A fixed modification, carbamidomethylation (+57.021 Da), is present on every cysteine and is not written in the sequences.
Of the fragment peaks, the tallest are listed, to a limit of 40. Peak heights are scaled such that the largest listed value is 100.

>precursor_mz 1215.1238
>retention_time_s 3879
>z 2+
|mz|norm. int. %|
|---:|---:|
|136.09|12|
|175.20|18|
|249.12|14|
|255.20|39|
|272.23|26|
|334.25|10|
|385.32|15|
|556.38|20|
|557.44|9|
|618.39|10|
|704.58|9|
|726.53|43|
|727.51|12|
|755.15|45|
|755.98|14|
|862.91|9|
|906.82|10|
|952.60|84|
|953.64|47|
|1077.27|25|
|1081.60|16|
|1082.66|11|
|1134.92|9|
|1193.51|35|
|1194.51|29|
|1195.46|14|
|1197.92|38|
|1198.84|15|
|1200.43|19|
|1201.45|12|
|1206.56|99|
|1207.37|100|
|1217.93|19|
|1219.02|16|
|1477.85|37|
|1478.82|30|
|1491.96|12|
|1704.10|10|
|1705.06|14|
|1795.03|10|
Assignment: YLGAGGVSSETGRLEPEAVGNLPR, 99%
Modified residues: none
Chemical formula: C104H169N31O36
Calculated mass: 2428.2347 Da
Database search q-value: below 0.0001
Protein: Kelch repeat and K+ channel tetramerisation domain containing protein (TGME49_262150, S8F4L7)
Residues: 52-75
Labelled peaks: 1206.56 is precursor-H2O 2+ | 952.60 is y9 | 953.64 is y9 isotope | 755.15 is y14 2+ | 726.53 is y7 | 255.20 is y2-NH3 | 1477.85 is b15 | 1478.82 is b15 isotope | 272.23 is y2 | 1077.27 is y22 2+ | 556.38 is y5 | 175.20 is y1 | 1081.60 is y10 | 385.32 is y3 | 249.12 is a2 | 727.51 is y7 isotope | 1082.66 is y10 isotope | 906.82 is y17 2+ | 334.25 is b3 | 618.39 is b7 | 1795.03 is y17-NH3 | 557.44 is y5 isotope | 704.58 is y13 2+ | 862.91 is y16 2+

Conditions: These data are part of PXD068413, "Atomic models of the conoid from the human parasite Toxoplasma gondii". In terms of species, the sample is from Toxoplasma gondii. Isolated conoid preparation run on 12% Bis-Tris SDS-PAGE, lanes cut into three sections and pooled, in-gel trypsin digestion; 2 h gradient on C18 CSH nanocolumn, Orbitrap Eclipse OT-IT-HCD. enzyme=trypsin. Data acquired on Orbitrap Eclipse. MS2 resolution: low (0.5 m/z tolerance).